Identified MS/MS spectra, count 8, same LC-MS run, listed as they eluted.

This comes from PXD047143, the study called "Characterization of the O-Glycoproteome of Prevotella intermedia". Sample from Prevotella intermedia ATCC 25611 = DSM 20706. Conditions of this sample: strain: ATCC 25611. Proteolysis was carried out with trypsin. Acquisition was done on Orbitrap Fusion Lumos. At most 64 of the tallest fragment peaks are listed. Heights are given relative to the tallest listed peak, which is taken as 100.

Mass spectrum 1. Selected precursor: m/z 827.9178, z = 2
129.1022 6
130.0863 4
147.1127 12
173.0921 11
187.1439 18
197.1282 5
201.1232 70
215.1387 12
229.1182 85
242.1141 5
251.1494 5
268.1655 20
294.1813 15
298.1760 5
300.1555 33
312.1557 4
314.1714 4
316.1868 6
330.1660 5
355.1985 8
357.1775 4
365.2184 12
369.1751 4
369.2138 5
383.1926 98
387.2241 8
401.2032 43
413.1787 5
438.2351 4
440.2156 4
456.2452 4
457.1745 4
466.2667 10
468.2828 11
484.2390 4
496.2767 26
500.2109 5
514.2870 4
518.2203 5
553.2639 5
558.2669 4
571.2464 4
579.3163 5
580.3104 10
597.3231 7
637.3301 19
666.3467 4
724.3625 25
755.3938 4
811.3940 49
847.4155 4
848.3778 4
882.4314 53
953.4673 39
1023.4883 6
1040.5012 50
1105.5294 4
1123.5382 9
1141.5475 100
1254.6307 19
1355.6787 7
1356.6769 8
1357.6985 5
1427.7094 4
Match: DIATITSAASSGNTAFK (confidence 99%)
Monoisotopic mass: 1653.8210 Da
Share of listed intensity explained: 85%
Cleavages seen: 15 of 16
Precursor neutral mass: 1653.821 Da
Assignments: 129.1022 -> y1-H2O; 130.0863 -> y1-NH3; 147.1127 -> y1; 173.0921 -> int AT; 187.1439 -> int TI-CO; 197.1282 -> int TI-H2O; 201.1232 -> a2; 215.1387 -> int TI; 229.1182 -> b2; 294.1813 -> y2; 298.1760 -> int TIT-H2O; 300.1555 -> b3; 316.1868 -> int TIT; 365.2184 -> y3; 383.1926 -> b4-H2O; 387.2241 -> int ATIT; 401.2032 -> b4; 466.2667 -> y4; 496.2767 -> b5-H2O; 514.2870 -> b5; 580.3104 -> y5; 597.3231 -> b6-H2O; 637.3301 -> y6; 724.3625 -> y7; 755.3938 -> b8-H2O; 811.3940 -> y8; 882.4314 -> y9; 953.4673 -> y10; 1040.5012 -> y11; 1123.5382 -> y12-H2O; 1141.5475 -> y12; 1254.6307 -> y13; 1355.6787 -> y14; 1356.6769 -> y14 iso1

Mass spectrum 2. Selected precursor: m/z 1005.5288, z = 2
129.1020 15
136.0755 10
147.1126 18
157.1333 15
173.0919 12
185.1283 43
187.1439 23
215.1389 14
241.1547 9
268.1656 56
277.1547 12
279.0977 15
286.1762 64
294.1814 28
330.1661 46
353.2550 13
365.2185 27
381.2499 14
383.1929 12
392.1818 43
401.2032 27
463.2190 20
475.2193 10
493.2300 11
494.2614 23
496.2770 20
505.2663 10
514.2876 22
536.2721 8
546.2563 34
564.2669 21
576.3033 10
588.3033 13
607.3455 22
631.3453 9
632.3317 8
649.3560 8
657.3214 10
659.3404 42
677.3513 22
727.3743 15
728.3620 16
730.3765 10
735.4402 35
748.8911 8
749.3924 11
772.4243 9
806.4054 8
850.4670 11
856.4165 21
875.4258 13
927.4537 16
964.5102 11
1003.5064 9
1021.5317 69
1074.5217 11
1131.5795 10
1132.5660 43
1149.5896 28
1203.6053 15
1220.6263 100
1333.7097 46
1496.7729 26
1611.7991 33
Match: IATIDYLAQGNDKLEAFK (confidence 99%)
Monoisotopic mass: 2009.0470 Da
Share of listed intensity explained: 81%
Cleavages seen: 16 of 17
Precursor neutral mass: 2009.043 Da
Assignments: 129.1020 -> y1-H2O; 136.0755 -> immonium Y; 147.1126 -> y1; 157.1333 -> a2; 173.0919 -> int AT; 185.1283 -> b2; 187.1439 -> int TI-CO; 215.1389 -> int TI; 268.1656 -> b3-H2O; 277.1547 -> y2-NH3; 279.0977 -> int DY; 286.1762 -> b3; 294.1814 -> y2; 330.1661 -> int TID; 365.2185 -> y3; 381.2499 -> b4-H2O; 392.1818 -> int IDY; 401.2032 -> int ATID; 463.2190 -> int DYLA; 493.2300 -> int TIDY; 494.2614 -> y4; 496.2770 -> b5-H2O; 505.2663 -> int IDYL; 514.2876 -> b5; 607.3455 -> y5; 649.3560 -> a6; 659.3404 -> b6-H2O; 677.3513 -> b6; 735.4402 -> y6; 748.8911 -> y13++; 749.3924 -> y13++ iso1; 772.4243 -> b7-H2O; 806.4054 -> y14++; 850.4670 -> y7; 964.5102 -> y8; 1021.5317 -> y9; 1131.5795 -> y10-H2O; 1132.5660 -> y10-NH3; 1149.5896 -> y10; 1203.6053 -> y11-NH3; 1220.6263 -> y11; 1333.7097 -> y12; 1496.7729 -> y13; 1611.7991 -> y14

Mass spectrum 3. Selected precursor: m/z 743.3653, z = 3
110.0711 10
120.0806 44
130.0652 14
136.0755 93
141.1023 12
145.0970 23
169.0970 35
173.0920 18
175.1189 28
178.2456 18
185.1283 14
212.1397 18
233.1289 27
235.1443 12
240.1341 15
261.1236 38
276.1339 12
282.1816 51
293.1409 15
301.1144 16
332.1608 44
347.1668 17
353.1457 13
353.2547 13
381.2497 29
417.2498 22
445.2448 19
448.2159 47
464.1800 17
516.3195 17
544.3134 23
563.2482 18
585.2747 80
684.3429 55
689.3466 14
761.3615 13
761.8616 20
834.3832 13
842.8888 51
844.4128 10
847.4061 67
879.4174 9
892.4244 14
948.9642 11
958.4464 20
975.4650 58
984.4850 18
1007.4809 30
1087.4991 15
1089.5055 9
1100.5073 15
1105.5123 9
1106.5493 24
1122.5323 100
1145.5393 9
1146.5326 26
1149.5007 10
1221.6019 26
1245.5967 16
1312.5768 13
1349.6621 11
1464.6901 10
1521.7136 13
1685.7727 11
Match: YPALVYGDQVFQYVHTGDR (confidence 99%)
Monoisotopic mass: 2227.0698 Da
Share of listed intensity explained: 81%
Cleavages seen: 16 of 18
Precursor neutral mass: 2227.074 Da
Assignments: 110.0711 -> immonium H; 120.0806 -> immonium F; 136.0755 -> immonium Y; 141.1023 -> int PA-CO; 169.0970 -> int PA; 175.1189 -> y1; 185.1283 -> int AL; 233.1289 -> a2; 261.1236 -> b2; 276.1339 -> int FQ; 282.1816 -> int PAL; 293.1409 -> y5++; 301.1144 -> int GDQ; 332.1608 -> b3; 347.1668 -> y3; 381.2497 -> int PALV; 417.2498 -> a4; 445.2448 -> b4; 448.2159 -> y4; 464.1800 -> int YGDQ; 516.3195 -> a5; 544.3134 -> b5; 585.2747 -> y5; 684.3429 -> y6; 761.3615 -> y13++; 761.8616 -> y13++ iso1; 834.3832 -> y14-NH3++; 842.8888 -> y14++; 847.4061 -> y7; 879.4174 -> b8; 892.4244 -> y15++; 948.9642 -> y16++; 958.4464 -> y8-NH3; 975.4650 -> y8; 984.4850 -> y17++; 1007.4809 -> b9; 1105.5123 -> y9-NH3; 1106.5493 -> b10; 1122.5323 -> y9; 1221.6019 -> y10; 1349.6621 -> y11; 1464.6901 -> y12; 1521.7136 -> y13

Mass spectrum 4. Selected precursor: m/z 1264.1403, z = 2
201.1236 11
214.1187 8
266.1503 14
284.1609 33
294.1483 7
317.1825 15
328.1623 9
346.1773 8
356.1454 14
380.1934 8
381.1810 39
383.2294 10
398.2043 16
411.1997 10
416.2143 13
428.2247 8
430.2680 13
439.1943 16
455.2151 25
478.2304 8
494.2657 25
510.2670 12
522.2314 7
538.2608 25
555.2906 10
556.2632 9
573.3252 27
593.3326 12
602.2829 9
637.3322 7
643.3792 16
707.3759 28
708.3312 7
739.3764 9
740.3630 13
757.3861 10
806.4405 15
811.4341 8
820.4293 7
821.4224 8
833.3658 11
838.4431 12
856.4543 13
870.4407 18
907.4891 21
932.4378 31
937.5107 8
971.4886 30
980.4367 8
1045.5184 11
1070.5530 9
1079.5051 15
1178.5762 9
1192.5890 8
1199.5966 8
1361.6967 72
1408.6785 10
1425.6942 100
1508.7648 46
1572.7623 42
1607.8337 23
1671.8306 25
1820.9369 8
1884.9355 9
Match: ISTVGANGGVVFPEEVTYNVISM[Oxidation]K (confidence 99%)
Monoisotopic mass: 2526.2676 Da
Share of listed intensity explained: 71%
Cleavages seen: 15 of 23
Precursor neutral mass: 2526.266 Da
Assignments: 201.1236 -> b2; 214.1187 -> int NV; 284.1609 -> b3-H2O; 294.1483 -> y2; 317.1825 -> y3-CH4SO; 328.1623 -> int NGGV; 356.1454 -> int PEE; 381.1810 -> y3; 383.2294 -> b4-H2O; 430.2680 -> y4-CH4SO; 455.2151 -> int PEEV; 478.2304 -> int VTYN; 494.2657 -> y4; 556.2632 -> int PEEVT; 593.3326 -> y5; 643.3792 -> y6-CH4SO; 707.3759 -> y6; 739.3764 -> b9-H2O; 740.3630 -> b9-NH3; 757.3861 -> b9; 806.4405 -> y7-CH4SO; 838.4431 -> b10-H2O; 856.4543 -> b10; 870.4407 -> y7; 907.4891 -> y8-CH4SO; 937.5107 -> b11-H2O; 971.4886 -> y8; 1070.5530 -> y9; 1199.5966 -> y10; 1361.6967 -> y12-CH4SO; 1408.6785 -> y12-NH3; 1425.6942 -> y12; 1508.7648 -> y13-CH4SO; 1572.7623 -> y13; 1607.8337 -> y14-CH4SO; 1671.8306 -> y14; 1820.9369 -> y17-CH4SO; 1884.9355 -> y17

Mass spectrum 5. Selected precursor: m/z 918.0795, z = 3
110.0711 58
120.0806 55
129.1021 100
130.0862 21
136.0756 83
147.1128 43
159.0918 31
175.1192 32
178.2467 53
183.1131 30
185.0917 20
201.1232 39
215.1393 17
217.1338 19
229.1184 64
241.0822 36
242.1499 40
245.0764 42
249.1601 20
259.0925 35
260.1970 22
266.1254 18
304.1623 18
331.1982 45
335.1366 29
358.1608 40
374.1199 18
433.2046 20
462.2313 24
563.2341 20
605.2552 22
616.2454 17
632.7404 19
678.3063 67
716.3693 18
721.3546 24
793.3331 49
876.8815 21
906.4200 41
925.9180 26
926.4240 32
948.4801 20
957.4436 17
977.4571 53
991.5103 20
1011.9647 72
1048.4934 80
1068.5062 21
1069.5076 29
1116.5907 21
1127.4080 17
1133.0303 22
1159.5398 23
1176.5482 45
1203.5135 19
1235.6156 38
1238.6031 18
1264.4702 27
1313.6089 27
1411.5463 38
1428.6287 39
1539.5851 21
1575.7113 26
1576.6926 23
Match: NSNTGEWLVLVQFHYDEDGDEER (confidence 90%)
Monoisotopic mass: 2751.2049 Da
Share of listed intensity explained: 25%
Cleavages seen: 9 of 22
Precursor neutral mass: 2751.217 Da
Assignments: 110.0711 -> immonium H; 120.0806 -> immonium F; 136.0756 -> immonium Y; 159.0918 -> immonium W; 175.1192 -> y1; 304.1623 -> y2; 374.1199 -> int DEE; 433.2046 -> y3; 605.2552 -> y5; 632.7404 -> y10++; 925.9180 -> y15++; 926.4240 -> y15++ iso1; 1127.4080 -> y9; 1159.5398 -> y19-H2O++; 1264.4702 -> y10; 1411.5463 -> y11; 1539.5851 -> y12
Probable second peptide in the scan: LDEEELGNYLFDHQAALDSEGTER (3+, m/z 917.75): 229.1184 -> b2; 358.1608 -> b3; 462.2313 -> y4; 616.2454 -> b5; 678.3063 -> y6; 793.3331 -> y7; 906.4200 -> y8; 977.4571 -> y9; 1048.4934 -> y10; 1176.5482 -> b10; 1313.6089 -> y12; 1428.6287 -> y13; 1575.7113 -> y14

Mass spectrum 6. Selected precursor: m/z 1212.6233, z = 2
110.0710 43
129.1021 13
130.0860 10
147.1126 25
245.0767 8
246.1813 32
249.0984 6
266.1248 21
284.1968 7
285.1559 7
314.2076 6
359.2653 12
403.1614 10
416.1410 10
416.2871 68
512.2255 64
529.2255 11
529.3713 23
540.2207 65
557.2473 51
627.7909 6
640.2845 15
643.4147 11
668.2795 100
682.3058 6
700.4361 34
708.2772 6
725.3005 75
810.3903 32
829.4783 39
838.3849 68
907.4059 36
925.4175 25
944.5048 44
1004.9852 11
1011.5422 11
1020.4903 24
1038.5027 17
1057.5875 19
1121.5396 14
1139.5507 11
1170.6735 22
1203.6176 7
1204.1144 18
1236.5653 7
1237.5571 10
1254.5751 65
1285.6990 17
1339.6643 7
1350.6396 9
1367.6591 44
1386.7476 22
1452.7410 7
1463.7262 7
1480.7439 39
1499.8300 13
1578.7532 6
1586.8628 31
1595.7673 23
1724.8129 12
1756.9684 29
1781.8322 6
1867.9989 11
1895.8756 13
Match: [Gln->pyro-Glu]-QYQHQGLSLTDLIDEGNIGLVK (confidence 99%)
Monoisotopic mass: 2423.2333 Da
Share of listed intensity explained: 98%
Cleavages seen: 19 of 21
Protein: RNA polymerase sigma factor RpoD (CLI71_08995, A0A0H5B938)
Protein positions: 71-92
Precursor neutral mass: 2423.232 Da
Assignments: 110.0710 -> immonium H; 129.1021 -> y1-H2O; 130.0860 -> y1-NH3; 147.1126 -> y1; 245.0767 -> int DE; 246.1813 -> y2; 266.1248 -> int QH; 284.1968 -> int IGL; 285.1559 -> int GNI; 314.2076 -> int LSL; 359.2653 -> y3; 403.1614 -> b3; 416.1410 -> int DEGN; 416.2871 -> y4; 512.2255 -> a4; 529.3713 -> y5; 540.2207 -> b4; 557.2473 -> int YQHQ; 627.7909 -> b11++; 640.2845 -> a5; 643.4147 -> y6; 668.2795 -> b5; 700.4361 -> y7; 708.2772 -> b6-NH3; 725.3005 -> b6; 810.3903 -> a7; 829.4783 -> y8; 838.3849 -> b7; 907.4059 -> b8-H2O; 925.4175 -> b8; 944.5048 -> y9; 1004.9852 -> b18++; 1011.5422 -> y19++; 1020.4903 -> b9-H2O; 1038.5027 -> b9; 1057.5875 -> y10; 1121.5396 -> b10-H2O; 1139.5507 -> b10; 1170.6735 -> y11; 1203.6176 -> precursor-H2O++; 1204.1144 -> precursor-NH3++; 1236.5653 -> b11-H2O; 1237.5571 -> b11-NH3; 1254.5751 -> b11; 1285.6990 -> y12; 1339.6643 -> a12; 1350.6396 -> b12-NH3; 1367.6591 -> b12; 1386.7476 -> y13; 1452.7410 -> a13; 1463.7262 -> b13-NH3; 1480.7439 -> b13; 1499.8300 -> y14; 1578.7532 -> b14-NH3; 1586.8628 -> y15; 1595.7673 -> b14; 1724.8129 -> b15; 1756.9684 -> y17; 1781.8322 -> b16; 1867.9989 -> y18-NH3; 1895.8756 -> b17

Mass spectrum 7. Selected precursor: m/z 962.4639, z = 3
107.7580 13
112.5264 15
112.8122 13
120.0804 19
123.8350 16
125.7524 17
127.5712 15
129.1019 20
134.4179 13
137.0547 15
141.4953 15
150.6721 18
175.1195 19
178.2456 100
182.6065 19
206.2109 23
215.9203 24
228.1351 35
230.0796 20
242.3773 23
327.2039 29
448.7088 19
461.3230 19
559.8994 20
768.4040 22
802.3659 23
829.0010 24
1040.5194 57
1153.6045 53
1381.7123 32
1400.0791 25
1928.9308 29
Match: LNVLM[Oxidation]GEKDEETEDILNSAFAFLDR (confidence 90%)
Monoisotopic mass: 2884.3801 Da
Share of listed intensity explained: 33%
Cleavages seen: 7 of 24
Precursor neutral mass: 2884.370 Da
Assignments: 120.0804 -> immonium F; 175.1195 -> y1; 228.1351 -> b2; 327.2039 -> b3; 768.4040 -> y6; 1040.5194 -> y9; 1153.6045 -> y10; 1381.7123 -> y12

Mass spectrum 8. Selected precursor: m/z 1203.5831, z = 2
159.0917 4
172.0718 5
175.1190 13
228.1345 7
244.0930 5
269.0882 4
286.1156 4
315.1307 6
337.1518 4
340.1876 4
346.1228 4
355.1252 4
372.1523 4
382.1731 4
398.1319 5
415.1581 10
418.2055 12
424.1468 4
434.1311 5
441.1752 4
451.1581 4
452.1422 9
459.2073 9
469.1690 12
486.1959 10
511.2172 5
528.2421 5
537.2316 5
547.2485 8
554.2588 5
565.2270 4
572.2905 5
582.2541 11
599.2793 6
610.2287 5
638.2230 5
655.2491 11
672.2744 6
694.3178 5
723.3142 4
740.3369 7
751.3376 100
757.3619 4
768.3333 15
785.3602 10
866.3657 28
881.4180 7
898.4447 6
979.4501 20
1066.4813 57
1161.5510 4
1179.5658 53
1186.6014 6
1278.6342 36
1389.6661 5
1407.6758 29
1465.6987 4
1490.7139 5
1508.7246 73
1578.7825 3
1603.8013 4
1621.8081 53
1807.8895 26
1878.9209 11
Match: INGNEAWLTEVLSLDGFENER (confidence 99%)
Monoisotopic mass: 2405.1499 Da
Share of listed intensity explained: 81%
Cleavages seen: 16 of 20
Precursor neutral mass: 2405.152 Da
Assignments: 159.0917 -> immonium W; 172.0718 -> int NG; 175.1190 -> y1; 228.1345 -> b2; 244.0930 -> int NE; 286.1156 -> int NGN; 315.1307 -> int NEA; 372.1523 -> int GNEA; 382.1731 -> b4-NH3; 415.1581 -> int NGNE; 418.2055 -> y3; 511.2172 -> b5-NH3; 528.2421 -> b5; 547.2485 -> y4; 582.2541 -> b6-NH3; 599.2793 -> b6; 694.3178 -> y5; 751.3376 -> y6; 757.3619 -> a7; 768.3333 -> b7-NH3; 785.3602 -> b7; 866.3657 -> y7; 881.4180 -> b8-NH3; 898.4447 -> b8; 979.4501 -> y8; 1066.4813 -> y9; 1161.5510 -> y10-H2O; 1179.5658 -> y10; 1278.6342 -> y11; 1389.6661 -> y12-H2O; 1407.6758 -> y12; 1490.7139 -> y13-H2O; 1508.7246 -> y13; 1603.8013 -> y14-H2O; 1621.8081 -> y14; 1807.8895 -> y15; 1878.9209 -> y16